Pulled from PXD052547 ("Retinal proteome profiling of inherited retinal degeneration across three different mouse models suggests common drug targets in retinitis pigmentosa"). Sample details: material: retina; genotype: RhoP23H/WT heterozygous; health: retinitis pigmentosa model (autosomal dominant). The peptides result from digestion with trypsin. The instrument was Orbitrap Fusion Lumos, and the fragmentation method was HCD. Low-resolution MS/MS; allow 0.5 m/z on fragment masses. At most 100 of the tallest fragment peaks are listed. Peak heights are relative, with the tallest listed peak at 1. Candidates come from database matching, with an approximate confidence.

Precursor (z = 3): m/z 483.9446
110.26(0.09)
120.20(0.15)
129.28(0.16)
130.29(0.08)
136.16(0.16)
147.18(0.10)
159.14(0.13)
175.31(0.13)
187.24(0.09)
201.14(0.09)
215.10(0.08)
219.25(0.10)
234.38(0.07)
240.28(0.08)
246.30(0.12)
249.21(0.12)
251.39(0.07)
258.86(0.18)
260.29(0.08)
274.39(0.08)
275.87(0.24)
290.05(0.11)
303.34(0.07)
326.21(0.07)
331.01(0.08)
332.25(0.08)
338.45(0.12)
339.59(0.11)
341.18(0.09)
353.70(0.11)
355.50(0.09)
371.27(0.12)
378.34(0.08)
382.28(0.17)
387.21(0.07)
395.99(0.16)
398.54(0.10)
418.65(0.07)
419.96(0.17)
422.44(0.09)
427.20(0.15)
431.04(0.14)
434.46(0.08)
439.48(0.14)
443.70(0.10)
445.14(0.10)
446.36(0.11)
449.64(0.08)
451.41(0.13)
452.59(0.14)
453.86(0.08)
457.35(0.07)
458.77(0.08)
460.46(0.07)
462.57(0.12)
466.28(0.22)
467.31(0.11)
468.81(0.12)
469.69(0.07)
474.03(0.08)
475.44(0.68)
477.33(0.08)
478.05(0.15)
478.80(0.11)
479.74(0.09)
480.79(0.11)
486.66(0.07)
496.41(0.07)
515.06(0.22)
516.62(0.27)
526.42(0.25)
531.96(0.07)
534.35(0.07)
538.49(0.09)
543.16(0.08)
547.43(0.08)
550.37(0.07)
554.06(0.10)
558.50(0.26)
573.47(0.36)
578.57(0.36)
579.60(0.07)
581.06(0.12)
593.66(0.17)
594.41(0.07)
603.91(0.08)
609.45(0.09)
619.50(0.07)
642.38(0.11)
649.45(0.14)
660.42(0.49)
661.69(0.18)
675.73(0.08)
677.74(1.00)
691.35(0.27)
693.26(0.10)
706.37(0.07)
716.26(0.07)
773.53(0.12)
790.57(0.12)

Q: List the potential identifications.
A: {"AGPRPVVLSGPSGAGK": "very high, 99%"}

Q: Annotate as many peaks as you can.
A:
147.18  y1
290.05  b6++
331.01  y8++
332.25  y4
382.28  b4
395.99  b8++
439.48  b9++
486.66  y11++
516.62  b11++ or y6
573.47  y7
578.57  b6
579.60  b6 isotope
660.42  y8
661.69  y14++
677.74  b7
773.53  y9
790.57  b8